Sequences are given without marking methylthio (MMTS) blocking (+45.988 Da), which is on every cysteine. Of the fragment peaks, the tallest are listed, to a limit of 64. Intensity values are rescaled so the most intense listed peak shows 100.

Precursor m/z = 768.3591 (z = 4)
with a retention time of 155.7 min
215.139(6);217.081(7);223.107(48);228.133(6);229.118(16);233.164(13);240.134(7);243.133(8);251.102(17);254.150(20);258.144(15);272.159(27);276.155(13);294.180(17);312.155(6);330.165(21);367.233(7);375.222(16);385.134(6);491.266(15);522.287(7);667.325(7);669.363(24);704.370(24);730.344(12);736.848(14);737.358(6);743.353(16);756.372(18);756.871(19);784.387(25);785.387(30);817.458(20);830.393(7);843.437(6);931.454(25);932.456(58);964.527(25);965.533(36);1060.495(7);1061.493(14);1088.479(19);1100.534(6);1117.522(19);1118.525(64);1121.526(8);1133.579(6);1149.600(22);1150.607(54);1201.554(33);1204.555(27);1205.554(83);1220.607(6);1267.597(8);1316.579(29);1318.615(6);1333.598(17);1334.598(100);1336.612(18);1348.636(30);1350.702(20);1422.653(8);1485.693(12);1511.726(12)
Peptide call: YSN[Deamidated]GLEAHEHSIFVHFLEEYYEVEK
Assignment confidence: 85%
Mods: deamidation on N3; Mass error: +1.3 ppm; Matched intensity: 18%; Bonds covered: 9 of 24; Taxon: Saccharomyces cerevisiae; Precursor neutral mass: 3069.407 Da
Fragment ions: a2 at 223.107; b2 at 251.102; y2-H2O at 258.144; y2 at 276.155; y3 at 375.222; y5 at 667.325; y11++ at 743.353; y6 at 830.393; y8 at 1088.479; y9 at 1201.554; y10 at 1348.636; y11 at 1485.693

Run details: The sample analysed here came from Saccharomyces cerevisiae. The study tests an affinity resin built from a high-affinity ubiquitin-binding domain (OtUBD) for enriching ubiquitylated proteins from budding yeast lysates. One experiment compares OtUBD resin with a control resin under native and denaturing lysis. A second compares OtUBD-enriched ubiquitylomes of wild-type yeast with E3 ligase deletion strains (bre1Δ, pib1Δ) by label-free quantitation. Sample conditions: material: whole cell lysate, affinity pulldown eluate; medium: YPD; time: mid-exponential phase. The enzyme used for digestion was trypsin. Instrument: Q Exactive.